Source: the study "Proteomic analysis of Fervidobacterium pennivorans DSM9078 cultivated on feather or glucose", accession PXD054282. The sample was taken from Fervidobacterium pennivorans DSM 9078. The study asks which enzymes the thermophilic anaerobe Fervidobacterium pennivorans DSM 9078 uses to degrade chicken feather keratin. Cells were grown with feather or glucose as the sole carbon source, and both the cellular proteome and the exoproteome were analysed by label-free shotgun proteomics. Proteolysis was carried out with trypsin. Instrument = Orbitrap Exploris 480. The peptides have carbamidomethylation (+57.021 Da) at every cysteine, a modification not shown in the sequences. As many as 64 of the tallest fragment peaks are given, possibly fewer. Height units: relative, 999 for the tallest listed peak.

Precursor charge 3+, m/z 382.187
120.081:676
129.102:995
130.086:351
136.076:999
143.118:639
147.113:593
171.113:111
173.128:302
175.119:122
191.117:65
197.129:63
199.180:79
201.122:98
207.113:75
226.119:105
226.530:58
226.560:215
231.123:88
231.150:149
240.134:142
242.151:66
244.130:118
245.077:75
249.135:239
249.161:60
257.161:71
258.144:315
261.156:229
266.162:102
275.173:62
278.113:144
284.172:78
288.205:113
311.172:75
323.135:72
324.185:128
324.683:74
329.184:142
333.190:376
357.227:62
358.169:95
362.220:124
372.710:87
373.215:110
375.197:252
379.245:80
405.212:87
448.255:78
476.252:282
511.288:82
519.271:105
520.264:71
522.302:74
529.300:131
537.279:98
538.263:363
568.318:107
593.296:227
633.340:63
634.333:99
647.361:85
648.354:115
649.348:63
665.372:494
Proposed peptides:
#1 KEAFMYNNK, 99%
Share of listed intensity explained: 48%
Cleavages seen: 7 of 8
Protein match: ABC-type sugar transport system, periplasmic component (Ferpe_0452, H9UAP9)
Position in protein: 116-124
Cleavage: one end was not made by the enzyme
Stretches of unproven order: K1-E2
Fragment matches: imm F at 120.081 | y1-H2O at 129.102 | y1-NH3 at 130.086 | imm Y at 136.076 | y1 at 147.113 | b2-H2O at 240.134 | y2-NH3 at 244.130 | b2 at 258.144 | y2 at 261.156 | b3-H2O at 311.172 | b3 at 329.184 | y3-NH3 at 358.169 | y3 at 375.197 | a4 at 448.255 | b4 at 476.252 | y4 at 538.263